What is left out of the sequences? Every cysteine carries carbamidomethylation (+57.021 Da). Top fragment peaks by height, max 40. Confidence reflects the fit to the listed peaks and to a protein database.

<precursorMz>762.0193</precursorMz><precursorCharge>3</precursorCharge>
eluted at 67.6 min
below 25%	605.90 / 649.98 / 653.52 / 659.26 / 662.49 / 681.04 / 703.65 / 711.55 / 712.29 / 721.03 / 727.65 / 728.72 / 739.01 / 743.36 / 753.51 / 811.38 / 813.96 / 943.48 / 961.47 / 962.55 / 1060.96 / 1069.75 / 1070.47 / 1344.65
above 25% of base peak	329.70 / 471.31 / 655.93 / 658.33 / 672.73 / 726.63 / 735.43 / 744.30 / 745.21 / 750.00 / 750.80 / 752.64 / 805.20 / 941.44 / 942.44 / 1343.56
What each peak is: {"329.70": "y6++", "471.31": "y8++", "658.33": "y6", "659.26": "y6 isotope", "672.73": "b12++", "712.29": "b13-H2O++ or b13-NH3++", "721.03": "b13++", "805.20": "b14-H2O++", "811.38": "b7", "813.96": "b14++", "941.44": "y8", "1070.47": "b9", "1343.56": "b12", "1344.65": "b12 isotope"}
Best hit: VPEEGWIMQDGTPWPGNNTR
Probability: 0.90
Alternatives: none
Modifications: none; Calculated mass: 2283.0379 Da; Precursor error: -0.8 ppm; Share of listed intensity explained: 41%; Bond coverage: 5 of 19; Measured neutral mass: 2283.036 Da; Residues the ladder does not order: V1-I7, M8-Q9, D10-T12, P15-R20

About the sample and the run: Proteins were proteolysed with trypsin. Peptides were fragmented with CID. Low-resolution MS/MS; allow 0.5 m/z on fragment masses.